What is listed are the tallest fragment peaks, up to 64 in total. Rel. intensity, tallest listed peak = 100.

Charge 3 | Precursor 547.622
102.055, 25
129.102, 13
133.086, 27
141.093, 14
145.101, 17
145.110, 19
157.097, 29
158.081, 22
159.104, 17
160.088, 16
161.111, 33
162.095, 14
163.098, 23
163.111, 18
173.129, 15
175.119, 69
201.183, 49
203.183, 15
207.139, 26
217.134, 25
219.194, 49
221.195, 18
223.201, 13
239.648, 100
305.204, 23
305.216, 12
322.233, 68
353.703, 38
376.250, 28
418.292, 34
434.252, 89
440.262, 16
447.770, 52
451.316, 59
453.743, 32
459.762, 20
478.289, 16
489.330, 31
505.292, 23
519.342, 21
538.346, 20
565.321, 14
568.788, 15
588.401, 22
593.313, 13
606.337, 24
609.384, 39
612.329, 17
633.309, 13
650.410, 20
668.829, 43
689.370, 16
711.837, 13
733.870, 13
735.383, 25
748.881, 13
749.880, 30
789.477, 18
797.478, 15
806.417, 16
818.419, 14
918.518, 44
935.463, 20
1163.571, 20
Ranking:
* [iTRAQ8plex]-AETEAELDFRR [firm, 99%]
Chemical formula: C63[13C]7H113N20[15N]O24
Monoisotopic mass: 1639.8473 Da
Bonds covered: 9 of 10
Precursor neutral mass: 1639.844 Da
Order not shown by the fragments: F9-R10
Peaks accounted for: imm E = 102.055, y1 = 175.119, y3^2 = 239.648, cleaved tag = 305.216, y5^2 = 353.703, b1 = 376.250, y7^2 = 453.743, y3 = 478.289, b2 = 505.292, y9^2 = 568.788, y4 = 593.313, b3 = 606.337, y10^2 = 633.309, y5-17 = 689.370, b10^2 = 733.870, b4 = 735.383, b5 = 806.417, y6-17 = 818.419, b6 = 935.463, b8 = 1163.571

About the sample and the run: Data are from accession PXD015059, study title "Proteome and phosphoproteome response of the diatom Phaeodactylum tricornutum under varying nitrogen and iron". Origin (species): Phaeodactylum tricornutum. Recorded for this sample: material: cells; fraction: fraction 4. Spectra from LTQ Orbitrap Velos.